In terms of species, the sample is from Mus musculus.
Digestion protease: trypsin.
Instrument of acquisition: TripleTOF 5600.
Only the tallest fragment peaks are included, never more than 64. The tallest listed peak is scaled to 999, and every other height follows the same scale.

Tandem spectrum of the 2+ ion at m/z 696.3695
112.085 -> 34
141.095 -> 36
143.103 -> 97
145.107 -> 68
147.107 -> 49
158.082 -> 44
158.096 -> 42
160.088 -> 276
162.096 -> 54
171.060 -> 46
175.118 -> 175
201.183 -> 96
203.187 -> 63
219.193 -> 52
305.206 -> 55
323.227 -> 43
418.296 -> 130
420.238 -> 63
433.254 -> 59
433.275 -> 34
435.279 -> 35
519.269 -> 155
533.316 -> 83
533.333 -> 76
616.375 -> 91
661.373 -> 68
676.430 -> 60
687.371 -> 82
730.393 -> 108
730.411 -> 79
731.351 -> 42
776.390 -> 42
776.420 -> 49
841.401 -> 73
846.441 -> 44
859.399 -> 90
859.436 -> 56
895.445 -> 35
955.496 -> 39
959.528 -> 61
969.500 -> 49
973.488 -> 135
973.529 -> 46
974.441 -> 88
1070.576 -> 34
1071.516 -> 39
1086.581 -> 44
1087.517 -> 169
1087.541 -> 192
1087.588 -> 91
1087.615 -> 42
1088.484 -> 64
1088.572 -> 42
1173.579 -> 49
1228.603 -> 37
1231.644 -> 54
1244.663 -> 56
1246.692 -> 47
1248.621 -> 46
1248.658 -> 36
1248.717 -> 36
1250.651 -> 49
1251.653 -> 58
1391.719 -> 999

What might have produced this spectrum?
- (+304.21)-LDQPDWTGR (confidence 0.90)

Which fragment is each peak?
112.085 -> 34 immonium R-NH3
141.095 -> 36 unknown
143.103 -> 97 unknown
145.107 -> 68 unknown
147.107 -> 49 unknown
158.082 -> 44 unknown
158.096 -> 42 unknown
160.088 -> 276 unknown
162.096 -> 54 unknown
171.060 -> 46 unknown
175.118 -> 175 y1
201.183 -> 96 unknown
203.187 -> 63 unknown
219.193 -> 52 unknown
305.206 -> 55 unknown
323.227 -> 43 unknown
418.296 -> 130 b1
420.238 -> 63 unknown
433.254 -> 59 unknown
433.275 -> 34 unknown
435.279 -> 35 unknown
519.269 -> 155 y4
533.316 -> 83 b2
533.333 -> 76 unknown
616.375 -> 91 unknown
661.373 -> 68 b3
676.430 -> 60 unknown
687.371 -> 82 precursor-H2O^2+
730.393 -> 108 unknown
730.411 -> 79 unknown
731.351 -> 42 y6
776.390 -> 42 unknown
776.420 -> 49 unknown
841.401 -> 73 y7-H2O
846.441 -> 44 unknown
859.399 -> 90 y7
859.436 -> 56 unknown
895.445 -> 35 unknown
955.496 -> 39 unknown
959.528 -> 61 unknown
969.500 -> 49 unknown
973.488 -> 135 unknown
973.529 -> 46 unknown
974.441 -> 88 y8
1070.576 -> 34 unknown
1071.516 -> 39 unknown
1086.581 -> 44 unknown
1087.517 -> 169 unknown
1087.541 -> 192 unknown
1087.588 -> 91 unknown
1087.615 -> 42 unknown
1088.484 -> 64 unknown
1088.572 -> 42 unknown
1173.579 -> 49 unknown
1228.603 -> 37 unknown
1231.644 -> 54 unknown
1244.663 -> 56 unknown
1246.692 -> 47 unknown
1248.621 -> 46 unknown
1248.658 -> 36 unknown
1248.717 -> 36 unknown
1250.651 -> 49 unknown
1251.653 -> 58 unknown
1391.719 -> 999 precursor

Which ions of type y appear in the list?
y1, y4, y6, y7 and y8.

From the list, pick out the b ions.
b1, b2 and b3.

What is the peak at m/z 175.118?
m/z 175.118 corresponds to y1, i.e. the last residue (R), charge 1+.

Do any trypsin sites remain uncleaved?
It has none.